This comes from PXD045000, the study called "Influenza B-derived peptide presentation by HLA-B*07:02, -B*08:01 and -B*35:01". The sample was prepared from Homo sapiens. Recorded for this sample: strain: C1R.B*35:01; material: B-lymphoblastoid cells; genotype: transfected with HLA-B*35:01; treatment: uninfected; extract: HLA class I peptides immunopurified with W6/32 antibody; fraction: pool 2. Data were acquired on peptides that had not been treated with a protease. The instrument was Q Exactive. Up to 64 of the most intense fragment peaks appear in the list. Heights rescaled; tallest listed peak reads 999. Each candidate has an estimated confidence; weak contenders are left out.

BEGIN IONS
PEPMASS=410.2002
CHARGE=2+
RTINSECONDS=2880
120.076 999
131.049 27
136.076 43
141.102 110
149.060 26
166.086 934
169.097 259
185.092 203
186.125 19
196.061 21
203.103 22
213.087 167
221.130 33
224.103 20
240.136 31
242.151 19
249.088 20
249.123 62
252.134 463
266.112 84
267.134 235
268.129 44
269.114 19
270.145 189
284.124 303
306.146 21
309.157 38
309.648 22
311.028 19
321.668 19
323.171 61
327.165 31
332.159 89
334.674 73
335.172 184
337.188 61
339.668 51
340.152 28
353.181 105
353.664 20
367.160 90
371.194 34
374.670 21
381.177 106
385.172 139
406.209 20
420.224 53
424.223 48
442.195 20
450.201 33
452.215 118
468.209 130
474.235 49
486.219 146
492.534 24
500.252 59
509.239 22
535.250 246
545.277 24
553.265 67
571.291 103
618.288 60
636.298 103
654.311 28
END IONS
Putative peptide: DPAPATTF, probability 99%
PTMs: none
Molecular formula: C37H54N8O13
Precursor mass error: +5.9 ppm
Matched intensity: 51%
Backbone bonds with an ion: 6 of 7
Protein match: ATP synthase F(1) complex subunit beta, mitochondrial (ATP5F1B, P06576)
Measured neutral mass: 818.386 Da
Order not fixed by the main ion series: D1-P2
Peak annotations: 166.086 is y1 | 267.134 is y2 | 213.087 is b2 | 284.124 is b3 | 381.177 is b4 | 452.215 is b5 | 553.265 is b6 | 654.311 is b7 | 249.123 is y2-H2O | 266.112 is b3-H2O | 535.250 is b6-H2O | 636.298 is b7-H2O | 185.092 is a2 | 353.181 is a4 | 240.136 is internal-APA | 252.134 is internal-PAT-H2O | 270.145 is internal-PAT | 337.188 is internal-PAPA | 371.194 is internal-PATT